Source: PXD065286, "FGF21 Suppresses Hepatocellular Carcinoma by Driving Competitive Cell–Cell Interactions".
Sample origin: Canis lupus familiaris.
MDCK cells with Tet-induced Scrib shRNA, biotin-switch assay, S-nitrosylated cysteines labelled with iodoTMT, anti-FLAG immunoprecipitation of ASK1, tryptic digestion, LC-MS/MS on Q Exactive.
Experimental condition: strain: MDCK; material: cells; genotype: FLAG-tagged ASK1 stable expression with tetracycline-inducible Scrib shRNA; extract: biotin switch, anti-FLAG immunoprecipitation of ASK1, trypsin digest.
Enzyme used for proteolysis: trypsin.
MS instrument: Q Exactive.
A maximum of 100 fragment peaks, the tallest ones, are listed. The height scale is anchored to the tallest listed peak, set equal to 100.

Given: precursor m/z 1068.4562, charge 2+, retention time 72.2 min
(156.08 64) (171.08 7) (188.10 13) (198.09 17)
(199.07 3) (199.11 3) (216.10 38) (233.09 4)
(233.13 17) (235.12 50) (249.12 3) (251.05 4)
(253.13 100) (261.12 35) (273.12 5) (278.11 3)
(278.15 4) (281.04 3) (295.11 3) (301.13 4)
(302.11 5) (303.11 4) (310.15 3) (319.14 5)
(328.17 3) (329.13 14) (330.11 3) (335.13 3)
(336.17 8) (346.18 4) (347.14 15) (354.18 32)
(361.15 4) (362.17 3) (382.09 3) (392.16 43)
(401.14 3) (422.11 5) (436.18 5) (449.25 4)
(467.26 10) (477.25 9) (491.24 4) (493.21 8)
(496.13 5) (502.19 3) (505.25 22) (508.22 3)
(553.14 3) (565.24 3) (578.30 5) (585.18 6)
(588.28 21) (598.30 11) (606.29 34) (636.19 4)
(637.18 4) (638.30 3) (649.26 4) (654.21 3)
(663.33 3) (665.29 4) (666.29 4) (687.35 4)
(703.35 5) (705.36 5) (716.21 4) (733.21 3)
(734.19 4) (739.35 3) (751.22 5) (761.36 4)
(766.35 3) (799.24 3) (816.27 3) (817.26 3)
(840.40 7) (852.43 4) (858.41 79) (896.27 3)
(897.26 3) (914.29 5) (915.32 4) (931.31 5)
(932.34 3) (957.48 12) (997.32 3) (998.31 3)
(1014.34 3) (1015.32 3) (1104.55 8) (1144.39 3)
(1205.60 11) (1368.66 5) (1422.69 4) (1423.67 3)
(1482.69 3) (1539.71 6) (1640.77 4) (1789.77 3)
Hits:
1. NTMC[+45.9877]TGNYTFVPYMITPH, 90%
Protein's organism: Canis lupus; Precursor neutral mass: 2134.898 Da
Ion assignments: 156.08 = y1; 188.10 = a2; 198.09 = b2-H2O; 199.07 = b2-NH3; 199.11 = internal TP; 216.10 = b2; 233.09 = internal TM; 233.13 = internal PY-CO; 235.12 = y2-H2O; 249.12 = internal TF; 251.05 = internal C[+45.9877]T; 253.13 = y2; 261.12 = internal PY; 273.12 = internal TGN; 278.11 = internal NY; 281.04 = internal MC[+45.9877]; 295.11 = internal YM; 319.14 = a3; 328.17 = internal MIT-H2O; 329.13 = b3-H2O; 330.11 = b3-NH3; 335.13 = internal GNY; 336.17 = y3-H2O; 346.18 = internal MIT; 347.14 = b3; 354.18 = y3; 382.09 = internal TMC[+45.9877]; 392.16 = internal PYM; 422.11 = internal C[+45.9877]TGN; 436.18 = internal TGNY; 449.25 = y4-H2O; 467.26 = y4; 496.13 = b4; 505.25 = internal PYMI; 598.30 = y5; 606.29 = internal PYMIT; 636.19 = b6-H2O; 654.21 = b6; 703.35 = internal PYMITP; 751.22 = b7-NH3; 761.36 = y6; 840.40 = y7-H2O; 858.41 = y7; 914.29 = b8-NH3; 931.31 = b8; 957.48 = y8; 1014.34 = b9-H2O; 1104.55 = y9; 1205.60 = y10; 1368.66 = y11; 1482.69 = y12; 1539.71 = y13; 1640.77 = y14; 1789.77 = y15